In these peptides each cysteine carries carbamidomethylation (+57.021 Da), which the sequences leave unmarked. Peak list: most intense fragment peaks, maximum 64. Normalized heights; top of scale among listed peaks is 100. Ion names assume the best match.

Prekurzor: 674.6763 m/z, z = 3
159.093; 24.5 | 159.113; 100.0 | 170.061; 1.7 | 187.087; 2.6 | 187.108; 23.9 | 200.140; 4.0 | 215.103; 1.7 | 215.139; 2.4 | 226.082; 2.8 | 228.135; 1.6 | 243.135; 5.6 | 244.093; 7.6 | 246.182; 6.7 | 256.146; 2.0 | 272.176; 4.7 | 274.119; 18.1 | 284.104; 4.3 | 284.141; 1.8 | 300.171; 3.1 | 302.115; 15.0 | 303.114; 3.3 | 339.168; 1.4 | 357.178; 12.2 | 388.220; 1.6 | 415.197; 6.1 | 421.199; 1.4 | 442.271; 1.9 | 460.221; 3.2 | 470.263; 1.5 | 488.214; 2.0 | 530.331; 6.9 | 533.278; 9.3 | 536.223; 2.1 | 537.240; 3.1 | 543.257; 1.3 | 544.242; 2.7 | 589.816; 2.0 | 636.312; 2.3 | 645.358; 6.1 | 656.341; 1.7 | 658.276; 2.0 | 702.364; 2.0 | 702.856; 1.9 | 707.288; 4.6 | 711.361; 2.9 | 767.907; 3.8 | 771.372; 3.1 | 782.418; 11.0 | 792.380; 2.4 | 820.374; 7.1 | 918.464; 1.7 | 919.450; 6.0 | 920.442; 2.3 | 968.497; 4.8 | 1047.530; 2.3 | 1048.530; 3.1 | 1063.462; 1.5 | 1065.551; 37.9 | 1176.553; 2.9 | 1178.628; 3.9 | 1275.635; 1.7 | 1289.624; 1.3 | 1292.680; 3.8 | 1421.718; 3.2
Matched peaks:
* 246.182 = y2 +VK
* 530.331 = y5 +GNI
* 645.358 = y6 +D
* 782.418 = y7 +H
* 968.497 = y8 +W
* 1065.551 = y9 +P
* 533.278 = y9²⁺
* 1178.628 = y10 +L
* 589.816 = y10²⁺
* 1292.680 = y11 +N
* 1421.718 = y12 +E
* 711.361 = y12²⁺
* 767.907 = y13²⁺ +L
* 918.464 = y15²⁺ +DW
* 187.108 = b2 +SV
* 488.214 = b4 +DW
* 1047.530 = y9-H2O
* 1048.530 = y9-NH3
* 702.364 = y12-H2O²⁺
* 702.856 = y12-NH3²⁺
* 159.113 = a2
* 460.221 = a4
* 200.140 = int(NL-CO)
* 215.103 = int(VD)
* 215.139 = int(LE-CO)
* 226.082 = int(EN-H2O)
* 228.135 = int(NL)
* 243.135 = int(LE)
* 244.093 = int(EN)
* 256.146 = int(PW-CO)
* 272.176 = int(WL-CO)
* 274.119 = int(DW-CO)
* 284.141 = int(PW)
* 300.171 = int(WL)
* 302.115 = int(DW)
* 339.168 = int(LEN-H2O)
* 357.178 = int(LEN)
* 415.197 = int(DWL)
* 421.199 = int(PWH)
* 470.263 = int(LENL)
* 536.223 = int(PWHD)
* 543.257 = int(WLEN)
* 544.242 = int(DWLE)
* 707.288 = int(PWHDGN)
* 159.093 = imm. W
Possible sequences:
1. SVDWLENLPWHDGNIVK (confidence 99%)
Chemical formula: C93H136N24O27
Monoisotopic mass: 2021.0007 Da
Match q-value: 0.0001
Order not shown by the fragments: S1-V2, D3-W4, G13-I15, V16-K17

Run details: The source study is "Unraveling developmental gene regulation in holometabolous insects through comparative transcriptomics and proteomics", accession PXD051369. Sample species: Bombyx mori. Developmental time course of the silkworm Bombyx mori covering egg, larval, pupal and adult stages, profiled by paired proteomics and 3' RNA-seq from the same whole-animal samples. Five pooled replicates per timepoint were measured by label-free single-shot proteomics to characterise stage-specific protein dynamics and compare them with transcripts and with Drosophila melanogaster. Cryo-milled whole animals lysed in LDS/DTT, short NuPAGE gel run, in-gel trypsin digestion, C18 StageTips; 50 cm C18 nanoLC, Orbitrap Exploris 480, positive mode, top-20 DDA; MaxQuant LFQ. Peptides were produced with trypsin as the protease. Spectra from Orbitrap Exploris 480, fragmentation method HCD.